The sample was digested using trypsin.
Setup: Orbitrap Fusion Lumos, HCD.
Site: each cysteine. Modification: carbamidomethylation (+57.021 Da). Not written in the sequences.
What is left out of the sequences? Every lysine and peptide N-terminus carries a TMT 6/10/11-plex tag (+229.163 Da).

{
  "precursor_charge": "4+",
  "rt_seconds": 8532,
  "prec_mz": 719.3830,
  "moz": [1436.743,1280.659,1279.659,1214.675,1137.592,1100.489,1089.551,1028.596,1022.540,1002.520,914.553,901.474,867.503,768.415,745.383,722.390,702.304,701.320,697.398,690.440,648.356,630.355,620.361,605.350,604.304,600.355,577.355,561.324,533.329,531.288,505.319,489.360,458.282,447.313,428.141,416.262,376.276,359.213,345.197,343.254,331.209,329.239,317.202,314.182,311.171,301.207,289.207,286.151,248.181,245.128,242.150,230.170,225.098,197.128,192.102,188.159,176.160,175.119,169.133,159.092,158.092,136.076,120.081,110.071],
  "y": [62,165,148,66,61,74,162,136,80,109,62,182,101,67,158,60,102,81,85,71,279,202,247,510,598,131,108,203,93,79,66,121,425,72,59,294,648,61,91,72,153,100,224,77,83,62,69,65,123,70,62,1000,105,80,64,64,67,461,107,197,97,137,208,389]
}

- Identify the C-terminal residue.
  Arginine, i.e. R.

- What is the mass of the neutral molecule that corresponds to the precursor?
  From (m/z − 1.00728) × 4 we get 2873.503 Da.

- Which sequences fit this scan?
  VEFLPVNWHSPLHSTGVDVDLQR
Assignment confidence: 99%

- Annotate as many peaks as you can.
  110.071	immonium H
120.081	immonium F
158.092	y1-NH3
159.092	immonium W
175.119	y1
230.170	whole tag
286.151	y2-NH3
311.171	internal PVN
329.239	b1
416.262	y3
458.282	b2
531.288	y4
577.355	a3
605.350	b3
630.355	y5
745.383	y6
768.415	b11++
901.474	y8
914.553	b6
1002.520	y9
1028.596	b7
1089.551	y10
1214.675	b8
1436.743	y13

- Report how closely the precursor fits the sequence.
  theoretical_mz=719.3830; error=+0.1 ppm.

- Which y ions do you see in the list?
  y1, y3, y4, y5, y6, y8, y9, y10 and y13.

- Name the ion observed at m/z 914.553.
  m/z 914.553 is assigned as b6, that is, the first 6 residues (VEFLPV), charge 1+.